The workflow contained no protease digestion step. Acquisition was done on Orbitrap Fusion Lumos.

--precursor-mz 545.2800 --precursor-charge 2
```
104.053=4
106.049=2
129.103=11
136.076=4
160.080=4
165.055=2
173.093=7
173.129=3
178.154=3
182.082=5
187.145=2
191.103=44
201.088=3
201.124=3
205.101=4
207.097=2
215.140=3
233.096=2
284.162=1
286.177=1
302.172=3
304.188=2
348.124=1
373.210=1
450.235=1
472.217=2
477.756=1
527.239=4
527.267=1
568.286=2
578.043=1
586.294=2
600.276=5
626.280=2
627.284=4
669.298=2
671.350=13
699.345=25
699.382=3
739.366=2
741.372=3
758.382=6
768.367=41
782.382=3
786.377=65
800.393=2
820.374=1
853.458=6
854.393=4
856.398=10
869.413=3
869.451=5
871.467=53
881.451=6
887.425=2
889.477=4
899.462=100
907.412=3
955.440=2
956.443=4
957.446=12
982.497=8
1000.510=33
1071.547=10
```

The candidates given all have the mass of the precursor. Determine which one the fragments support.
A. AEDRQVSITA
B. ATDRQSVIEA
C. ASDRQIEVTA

A
A count of matched b and y ions gives 11 for A, 4 for B and 6 for C.

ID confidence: very high
Peak annotations: 899.462 (b8), 786.377 (b7), 871.467 (y8-H2O), 191.103 (y2), 768.367 (b7-H2O), 1000.510 (b9), 699.345 (b6), 671.350 (a6), 982.497 (b9-H2O), 173.093 (a2), 881.451 (b8-H2O), 758.382 (a7), 600.276 (b5), 889.477 (y8), 302.172 (internal SIT), 215.140 (internal IT), 201.088 (b2), 201.124 (internal SI), 173.129 (internal SI-CO), 472.217 (b4), 304.188 (y3), 187.145 (internal IT-CO), 284.162 (internal SIT-H2O), 286.177 (y3-H2O), 450.235 (b8++), 373.210 (y4-H2O)